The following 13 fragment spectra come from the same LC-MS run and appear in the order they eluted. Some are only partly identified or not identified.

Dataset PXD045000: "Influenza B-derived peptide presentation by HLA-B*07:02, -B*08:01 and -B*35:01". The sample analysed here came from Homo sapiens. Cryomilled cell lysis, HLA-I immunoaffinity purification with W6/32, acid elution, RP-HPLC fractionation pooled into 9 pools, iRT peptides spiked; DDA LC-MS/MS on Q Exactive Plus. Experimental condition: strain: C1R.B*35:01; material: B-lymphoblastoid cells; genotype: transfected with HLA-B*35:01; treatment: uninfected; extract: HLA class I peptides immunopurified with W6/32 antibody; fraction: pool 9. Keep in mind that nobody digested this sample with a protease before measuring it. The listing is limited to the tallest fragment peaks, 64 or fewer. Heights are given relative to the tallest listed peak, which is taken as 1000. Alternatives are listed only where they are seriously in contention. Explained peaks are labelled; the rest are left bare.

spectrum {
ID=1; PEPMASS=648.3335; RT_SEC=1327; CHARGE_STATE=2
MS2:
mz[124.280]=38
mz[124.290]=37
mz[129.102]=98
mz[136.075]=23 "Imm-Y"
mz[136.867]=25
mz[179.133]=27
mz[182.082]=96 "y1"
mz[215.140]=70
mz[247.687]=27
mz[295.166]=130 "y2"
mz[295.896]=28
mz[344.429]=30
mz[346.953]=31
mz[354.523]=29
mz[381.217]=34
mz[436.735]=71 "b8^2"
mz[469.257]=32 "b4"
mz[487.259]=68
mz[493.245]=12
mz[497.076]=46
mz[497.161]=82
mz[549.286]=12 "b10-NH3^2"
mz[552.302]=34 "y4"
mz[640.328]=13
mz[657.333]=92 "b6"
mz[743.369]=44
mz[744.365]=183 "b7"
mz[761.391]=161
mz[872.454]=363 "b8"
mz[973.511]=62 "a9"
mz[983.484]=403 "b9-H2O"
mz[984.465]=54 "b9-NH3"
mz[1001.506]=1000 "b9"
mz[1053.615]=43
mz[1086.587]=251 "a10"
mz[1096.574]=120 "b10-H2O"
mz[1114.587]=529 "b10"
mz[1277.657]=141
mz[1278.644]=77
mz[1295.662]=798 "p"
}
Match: NPRTSTSKELY, probability 0.95

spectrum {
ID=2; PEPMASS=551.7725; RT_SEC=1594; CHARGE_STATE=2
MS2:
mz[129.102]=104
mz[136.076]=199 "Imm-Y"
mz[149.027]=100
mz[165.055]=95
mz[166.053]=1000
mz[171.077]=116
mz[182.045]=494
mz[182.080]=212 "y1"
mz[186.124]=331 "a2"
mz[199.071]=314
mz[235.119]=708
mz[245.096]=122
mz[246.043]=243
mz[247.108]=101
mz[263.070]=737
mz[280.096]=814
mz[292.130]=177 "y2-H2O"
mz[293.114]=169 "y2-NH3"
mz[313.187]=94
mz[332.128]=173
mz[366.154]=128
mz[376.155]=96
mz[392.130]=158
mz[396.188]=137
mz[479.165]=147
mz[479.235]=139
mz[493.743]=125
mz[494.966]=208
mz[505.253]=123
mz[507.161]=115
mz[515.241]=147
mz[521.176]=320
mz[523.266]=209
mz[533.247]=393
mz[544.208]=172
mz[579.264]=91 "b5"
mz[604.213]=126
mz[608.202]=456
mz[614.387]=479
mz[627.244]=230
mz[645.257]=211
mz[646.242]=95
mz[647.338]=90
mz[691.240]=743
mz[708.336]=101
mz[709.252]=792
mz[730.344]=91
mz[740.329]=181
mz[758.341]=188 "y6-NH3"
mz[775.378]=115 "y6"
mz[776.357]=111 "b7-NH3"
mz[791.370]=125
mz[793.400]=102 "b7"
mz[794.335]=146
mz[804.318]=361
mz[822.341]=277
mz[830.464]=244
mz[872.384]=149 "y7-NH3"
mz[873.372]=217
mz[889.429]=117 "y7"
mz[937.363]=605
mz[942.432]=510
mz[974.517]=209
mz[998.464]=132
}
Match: NVNNHITQY, probability 0.90

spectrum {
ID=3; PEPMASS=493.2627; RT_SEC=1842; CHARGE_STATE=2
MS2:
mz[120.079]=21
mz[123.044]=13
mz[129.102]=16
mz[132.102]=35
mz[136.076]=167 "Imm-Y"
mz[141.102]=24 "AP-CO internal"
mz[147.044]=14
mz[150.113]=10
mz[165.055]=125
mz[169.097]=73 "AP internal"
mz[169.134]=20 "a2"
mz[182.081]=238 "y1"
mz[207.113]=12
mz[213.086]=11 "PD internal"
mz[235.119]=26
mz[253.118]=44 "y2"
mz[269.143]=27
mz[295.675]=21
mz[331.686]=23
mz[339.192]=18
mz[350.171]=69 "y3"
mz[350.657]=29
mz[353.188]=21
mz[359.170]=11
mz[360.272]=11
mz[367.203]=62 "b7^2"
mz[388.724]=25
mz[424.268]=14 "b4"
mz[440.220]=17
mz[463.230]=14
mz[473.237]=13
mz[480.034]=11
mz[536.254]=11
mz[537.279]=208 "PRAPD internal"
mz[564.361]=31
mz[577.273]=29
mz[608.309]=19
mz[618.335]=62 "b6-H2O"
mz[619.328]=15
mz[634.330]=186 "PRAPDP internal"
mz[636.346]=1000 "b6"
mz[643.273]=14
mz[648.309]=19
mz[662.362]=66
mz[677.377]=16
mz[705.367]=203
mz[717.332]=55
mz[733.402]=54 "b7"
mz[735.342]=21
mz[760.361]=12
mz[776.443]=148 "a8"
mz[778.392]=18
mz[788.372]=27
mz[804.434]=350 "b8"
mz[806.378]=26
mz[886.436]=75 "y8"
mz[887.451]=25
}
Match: VPRAPDPAY, probability 0.95
Likely co-fragmented peptide: HPDINASAY/2 at m/z 494.23, with b2 235.119, b4 463.230, b5 577.273, b6 648.309, b7 735.342, b8 806.378

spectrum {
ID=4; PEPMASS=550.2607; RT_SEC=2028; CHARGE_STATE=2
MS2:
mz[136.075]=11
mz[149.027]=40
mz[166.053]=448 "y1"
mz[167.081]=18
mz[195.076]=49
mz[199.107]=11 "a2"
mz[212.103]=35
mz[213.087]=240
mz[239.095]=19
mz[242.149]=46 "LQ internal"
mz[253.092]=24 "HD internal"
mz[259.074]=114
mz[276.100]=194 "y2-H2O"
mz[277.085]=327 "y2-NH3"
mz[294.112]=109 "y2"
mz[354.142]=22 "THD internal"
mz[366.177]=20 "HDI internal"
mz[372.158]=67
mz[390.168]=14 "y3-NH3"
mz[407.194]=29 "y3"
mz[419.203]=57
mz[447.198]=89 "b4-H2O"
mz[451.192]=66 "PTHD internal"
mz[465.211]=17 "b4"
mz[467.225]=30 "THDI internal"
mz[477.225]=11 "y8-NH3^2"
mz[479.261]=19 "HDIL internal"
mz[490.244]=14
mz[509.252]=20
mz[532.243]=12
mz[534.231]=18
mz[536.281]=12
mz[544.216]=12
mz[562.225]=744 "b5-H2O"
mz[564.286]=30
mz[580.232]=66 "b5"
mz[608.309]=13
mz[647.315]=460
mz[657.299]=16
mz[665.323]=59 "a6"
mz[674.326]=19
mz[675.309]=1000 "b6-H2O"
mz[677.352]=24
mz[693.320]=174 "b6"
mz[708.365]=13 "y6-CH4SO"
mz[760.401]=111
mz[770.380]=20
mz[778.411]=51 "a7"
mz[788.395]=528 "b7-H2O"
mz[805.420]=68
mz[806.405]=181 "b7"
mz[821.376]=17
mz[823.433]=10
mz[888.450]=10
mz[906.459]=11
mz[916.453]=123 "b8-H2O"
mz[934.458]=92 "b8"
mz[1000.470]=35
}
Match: EPTHDILQM(+15.99), probability 0.95

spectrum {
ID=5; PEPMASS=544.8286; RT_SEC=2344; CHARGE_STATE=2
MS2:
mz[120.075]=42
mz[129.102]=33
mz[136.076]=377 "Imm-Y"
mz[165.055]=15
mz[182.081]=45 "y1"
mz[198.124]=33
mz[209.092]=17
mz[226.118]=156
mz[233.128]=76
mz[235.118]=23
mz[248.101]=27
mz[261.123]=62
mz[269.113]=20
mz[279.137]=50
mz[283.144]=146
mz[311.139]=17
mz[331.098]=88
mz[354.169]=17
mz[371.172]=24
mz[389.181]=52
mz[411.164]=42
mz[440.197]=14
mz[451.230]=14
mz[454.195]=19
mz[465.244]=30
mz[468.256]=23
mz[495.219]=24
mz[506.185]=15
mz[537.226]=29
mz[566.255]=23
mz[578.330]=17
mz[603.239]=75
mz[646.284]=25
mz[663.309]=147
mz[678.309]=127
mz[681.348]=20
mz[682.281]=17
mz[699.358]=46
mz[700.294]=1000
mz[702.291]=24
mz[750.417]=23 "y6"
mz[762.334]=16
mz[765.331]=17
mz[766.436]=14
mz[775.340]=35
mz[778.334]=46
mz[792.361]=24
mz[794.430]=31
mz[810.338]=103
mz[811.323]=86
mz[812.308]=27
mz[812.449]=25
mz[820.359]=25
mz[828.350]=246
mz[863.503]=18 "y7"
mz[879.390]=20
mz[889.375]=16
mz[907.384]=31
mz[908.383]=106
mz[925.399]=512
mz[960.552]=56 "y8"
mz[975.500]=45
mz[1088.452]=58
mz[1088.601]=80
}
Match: KPLEAVLRY, probability 0.55

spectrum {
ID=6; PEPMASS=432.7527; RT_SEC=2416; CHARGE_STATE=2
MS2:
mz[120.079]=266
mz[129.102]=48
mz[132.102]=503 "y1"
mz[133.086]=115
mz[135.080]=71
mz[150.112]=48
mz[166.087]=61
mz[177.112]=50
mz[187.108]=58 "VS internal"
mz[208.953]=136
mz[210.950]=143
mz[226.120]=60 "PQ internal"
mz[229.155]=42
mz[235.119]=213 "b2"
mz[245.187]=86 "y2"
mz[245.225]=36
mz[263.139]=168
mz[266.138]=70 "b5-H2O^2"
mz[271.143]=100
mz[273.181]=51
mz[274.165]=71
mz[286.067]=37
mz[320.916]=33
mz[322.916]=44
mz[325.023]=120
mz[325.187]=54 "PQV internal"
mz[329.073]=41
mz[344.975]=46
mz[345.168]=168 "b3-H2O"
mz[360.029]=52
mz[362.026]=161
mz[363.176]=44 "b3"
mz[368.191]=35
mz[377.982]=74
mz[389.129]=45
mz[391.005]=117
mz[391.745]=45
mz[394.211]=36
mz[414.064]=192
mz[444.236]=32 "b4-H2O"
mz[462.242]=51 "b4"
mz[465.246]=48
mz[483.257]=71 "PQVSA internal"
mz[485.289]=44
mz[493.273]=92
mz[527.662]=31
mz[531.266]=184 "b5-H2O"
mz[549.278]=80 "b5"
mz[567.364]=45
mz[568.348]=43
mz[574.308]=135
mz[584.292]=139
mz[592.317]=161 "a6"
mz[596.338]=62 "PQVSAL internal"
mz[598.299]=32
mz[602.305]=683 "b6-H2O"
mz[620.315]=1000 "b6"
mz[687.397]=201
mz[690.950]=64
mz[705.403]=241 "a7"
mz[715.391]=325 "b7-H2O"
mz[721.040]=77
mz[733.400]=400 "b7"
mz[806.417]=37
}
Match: HPQVSALL, probability 0.90

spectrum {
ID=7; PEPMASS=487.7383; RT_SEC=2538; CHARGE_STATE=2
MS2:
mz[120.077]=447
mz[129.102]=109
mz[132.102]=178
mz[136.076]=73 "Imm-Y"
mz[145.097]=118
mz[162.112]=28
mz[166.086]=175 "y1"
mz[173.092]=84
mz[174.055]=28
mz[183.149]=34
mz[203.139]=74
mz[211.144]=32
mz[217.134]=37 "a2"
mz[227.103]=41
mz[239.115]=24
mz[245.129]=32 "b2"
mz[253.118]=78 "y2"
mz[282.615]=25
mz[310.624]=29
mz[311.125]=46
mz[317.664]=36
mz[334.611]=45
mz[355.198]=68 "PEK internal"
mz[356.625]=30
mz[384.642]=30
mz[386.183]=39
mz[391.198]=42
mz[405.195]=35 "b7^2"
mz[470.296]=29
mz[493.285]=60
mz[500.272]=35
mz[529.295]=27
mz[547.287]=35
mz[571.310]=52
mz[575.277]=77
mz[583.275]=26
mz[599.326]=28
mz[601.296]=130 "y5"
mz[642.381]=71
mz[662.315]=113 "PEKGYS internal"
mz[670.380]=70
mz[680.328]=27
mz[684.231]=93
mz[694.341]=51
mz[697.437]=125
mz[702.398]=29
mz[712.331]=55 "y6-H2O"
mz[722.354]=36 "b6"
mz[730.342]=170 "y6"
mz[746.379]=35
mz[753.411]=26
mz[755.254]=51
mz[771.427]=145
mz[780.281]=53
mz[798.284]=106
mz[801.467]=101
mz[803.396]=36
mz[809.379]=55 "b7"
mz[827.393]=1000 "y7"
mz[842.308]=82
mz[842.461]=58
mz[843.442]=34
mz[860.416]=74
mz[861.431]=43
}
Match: FPEKGYSF, probability 0.90

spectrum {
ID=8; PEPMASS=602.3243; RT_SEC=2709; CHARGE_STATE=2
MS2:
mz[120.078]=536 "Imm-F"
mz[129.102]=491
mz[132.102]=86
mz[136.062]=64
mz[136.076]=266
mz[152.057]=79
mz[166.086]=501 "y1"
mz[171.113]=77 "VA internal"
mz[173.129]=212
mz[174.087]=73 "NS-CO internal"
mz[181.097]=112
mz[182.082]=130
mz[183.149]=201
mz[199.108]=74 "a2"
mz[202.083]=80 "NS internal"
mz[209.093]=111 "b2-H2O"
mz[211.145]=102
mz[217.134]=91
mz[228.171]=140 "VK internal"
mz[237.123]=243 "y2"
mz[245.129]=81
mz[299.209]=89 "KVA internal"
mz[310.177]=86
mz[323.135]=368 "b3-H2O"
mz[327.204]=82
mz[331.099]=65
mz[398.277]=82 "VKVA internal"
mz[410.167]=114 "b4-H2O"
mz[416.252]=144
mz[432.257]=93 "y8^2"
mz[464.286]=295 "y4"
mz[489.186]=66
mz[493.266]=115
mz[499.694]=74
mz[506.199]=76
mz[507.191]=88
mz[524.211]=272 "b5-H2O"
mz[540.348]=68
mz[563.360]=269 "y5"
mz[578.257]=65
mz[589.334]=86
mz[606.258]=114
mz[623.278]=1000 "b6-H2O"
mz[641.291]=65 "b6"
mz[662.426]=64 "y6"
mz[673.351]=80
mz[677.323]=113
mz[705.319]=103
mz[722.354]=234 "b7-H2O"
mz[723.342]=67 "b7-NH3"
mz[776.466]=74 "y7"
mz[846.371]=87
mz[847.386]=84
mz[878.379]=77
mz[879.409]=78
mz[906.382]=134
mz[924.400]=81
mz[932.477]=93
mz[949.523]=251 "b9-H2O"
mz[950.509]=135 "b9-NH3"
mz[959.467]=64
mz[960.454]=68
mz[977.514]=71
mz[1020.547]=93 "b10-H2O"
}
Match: EPNSNVVKVAF, probability 0.99

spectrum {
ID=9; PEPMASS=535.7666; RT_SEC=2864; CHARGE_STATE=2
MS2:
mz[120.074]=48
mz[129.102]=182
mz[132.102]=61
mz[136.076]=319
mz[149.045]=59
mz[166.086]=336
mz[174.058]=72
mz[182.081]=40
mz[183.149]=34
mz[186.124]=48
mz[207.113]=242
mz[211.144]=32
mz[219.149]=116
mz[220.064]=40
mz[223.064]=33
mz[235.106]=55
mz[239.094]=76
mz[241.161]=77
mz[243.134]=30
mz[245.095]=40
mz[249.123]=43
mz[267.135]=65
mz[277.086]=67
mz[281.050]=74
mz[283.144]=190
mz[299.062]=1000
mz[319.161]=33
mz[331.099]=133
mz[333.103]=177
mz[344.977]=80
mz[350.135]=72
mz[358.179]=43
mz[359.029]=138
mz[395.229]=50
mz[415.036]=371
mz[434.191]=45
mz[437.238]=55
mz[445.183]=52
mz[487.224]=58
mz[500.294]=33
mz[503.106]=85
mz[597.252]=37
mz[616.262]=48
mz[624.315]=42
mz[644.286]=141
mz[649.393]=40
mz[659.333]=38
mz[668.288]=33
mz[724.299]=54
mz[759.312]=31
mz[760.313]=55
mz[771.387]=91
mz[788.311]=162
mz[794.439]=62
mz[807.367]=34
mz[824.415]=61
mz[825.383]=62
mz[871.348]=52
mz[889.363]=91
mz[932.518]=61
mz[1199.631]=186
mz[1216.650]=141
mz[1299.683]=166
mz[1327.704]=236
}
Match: unidentified

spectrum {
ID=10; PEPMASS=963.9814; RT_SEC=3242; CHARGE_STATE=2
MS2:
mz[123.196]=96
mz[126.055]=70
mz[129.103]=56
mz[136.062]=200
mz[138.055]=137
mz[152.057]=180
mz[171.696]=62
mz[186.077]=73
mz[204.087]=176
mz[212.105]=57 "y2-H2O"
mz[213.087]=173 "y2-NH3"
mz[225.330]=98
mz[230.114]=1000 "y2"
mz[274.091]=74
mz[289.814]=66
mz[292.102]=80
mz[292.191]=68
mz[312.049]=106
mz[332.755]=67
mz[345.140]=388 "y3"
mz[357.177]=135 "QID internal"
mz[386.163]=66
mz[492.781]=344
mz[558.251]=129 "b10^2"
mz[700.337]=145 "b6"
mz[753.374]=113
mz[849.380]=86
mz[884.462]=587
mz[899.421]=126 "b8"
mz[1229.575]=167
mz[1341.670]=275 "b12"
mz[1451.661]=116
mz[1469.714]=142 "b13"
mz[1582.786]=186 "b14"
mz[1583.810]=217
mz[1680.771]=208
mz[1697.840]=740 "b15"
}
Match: NQKDDVAQTDLLQIDPN, probability 0.90

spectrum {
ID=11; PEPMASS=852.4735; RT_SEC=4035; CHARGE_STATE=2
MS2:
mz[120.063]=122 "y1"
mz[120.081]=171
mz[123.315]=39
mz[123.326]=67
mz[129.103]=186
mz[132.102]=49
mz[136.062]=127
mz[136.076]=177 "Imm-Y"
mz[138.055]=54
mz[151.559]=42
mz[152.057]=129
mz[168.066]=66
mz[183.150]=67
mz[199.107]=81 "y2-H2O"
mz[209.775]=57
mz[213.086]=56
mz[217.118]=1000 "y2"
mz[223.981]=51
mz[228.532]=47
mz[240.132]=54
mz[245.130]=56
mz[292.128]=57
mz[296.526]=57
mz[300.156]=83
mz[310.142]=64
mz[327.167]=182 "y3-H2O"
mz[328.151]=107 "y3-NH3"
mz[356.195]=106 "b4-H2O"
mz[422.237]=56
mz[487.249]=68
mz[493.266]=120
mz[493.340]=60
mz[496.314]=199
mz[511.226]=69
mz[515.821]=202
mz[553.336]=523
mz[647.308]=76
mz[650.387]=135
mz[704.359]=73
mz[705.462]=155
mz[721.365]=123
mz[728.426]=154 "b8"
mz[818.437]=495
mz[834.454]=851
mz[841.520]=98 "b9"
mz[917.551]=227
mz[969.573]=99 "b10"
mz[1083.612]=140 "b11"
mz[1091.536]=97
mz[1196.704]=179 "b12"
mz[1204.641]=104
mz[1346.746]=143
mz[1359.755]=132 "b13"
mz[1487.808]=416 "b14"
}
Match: GKSTVAALLQNLYQPT, probability 0.99

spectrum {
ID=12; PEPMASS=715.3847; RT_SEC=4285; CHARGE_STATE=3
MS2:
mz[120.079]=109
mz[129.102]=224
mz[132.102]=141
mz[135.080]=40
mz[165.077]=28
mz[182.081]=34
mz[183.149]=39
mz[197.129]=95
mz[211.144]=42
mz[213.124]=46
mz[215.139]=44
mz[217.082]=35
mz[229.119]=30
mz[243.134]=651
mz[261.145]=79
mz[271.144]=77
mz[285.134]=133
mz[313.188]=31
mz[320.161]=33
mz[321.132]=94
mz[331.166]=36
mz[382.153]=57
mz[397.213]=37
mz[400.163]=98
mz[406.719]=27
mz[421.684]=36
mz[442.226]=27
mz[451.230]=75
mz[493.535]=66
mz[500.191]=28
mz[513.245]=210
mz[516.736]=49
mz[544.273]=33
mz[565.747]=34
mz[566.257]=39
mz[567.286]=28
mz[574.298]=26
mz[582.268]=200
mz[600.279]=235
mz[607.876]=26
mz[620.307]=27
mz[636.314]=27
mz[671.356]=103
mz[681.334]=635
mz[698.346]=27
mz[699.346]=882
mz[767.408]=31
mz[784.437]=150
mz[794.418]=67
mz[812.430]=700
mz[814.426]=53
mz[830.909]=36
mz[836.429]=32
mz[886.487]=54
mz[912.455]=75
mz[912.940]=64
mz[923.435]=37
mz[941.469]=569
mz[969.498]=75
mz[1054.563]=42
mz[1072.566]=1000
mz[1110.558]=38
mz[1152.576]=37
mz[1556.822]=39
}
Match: no confident match

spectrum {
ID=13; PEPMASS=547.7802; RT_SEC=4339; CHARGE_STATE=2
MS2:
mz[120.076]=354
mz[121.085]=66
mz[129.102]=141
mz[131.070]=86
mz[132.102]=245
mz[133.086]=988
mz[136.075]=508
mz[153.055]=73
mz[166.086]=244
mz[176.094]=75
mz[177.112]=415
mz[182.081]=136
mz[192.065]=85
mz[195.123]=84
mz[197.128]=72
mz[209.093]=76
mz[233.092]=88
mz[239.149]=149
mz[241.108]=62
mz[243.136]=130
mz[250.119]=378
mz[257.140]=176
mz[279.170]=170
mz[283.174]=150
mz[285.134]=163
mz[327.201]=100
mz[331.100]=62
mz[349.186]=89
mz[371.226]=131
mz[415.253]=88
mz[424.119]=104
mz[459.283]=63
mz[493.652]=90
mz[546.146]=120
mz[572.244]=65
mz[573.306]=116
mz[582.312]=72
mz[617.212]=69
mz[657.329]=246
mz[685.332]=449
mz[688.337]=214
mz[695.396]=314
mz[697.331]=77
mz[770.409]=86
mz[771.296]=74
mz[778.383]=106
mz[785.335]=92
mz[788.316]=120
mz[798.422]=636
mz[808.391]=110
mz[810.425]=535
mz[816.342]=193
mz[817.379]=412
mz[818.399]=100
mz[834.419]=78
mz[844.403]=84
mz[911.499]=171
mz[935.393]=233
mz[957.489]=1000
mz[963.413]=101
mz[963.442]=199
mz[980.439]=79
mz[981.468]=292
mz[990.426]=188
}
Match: not identified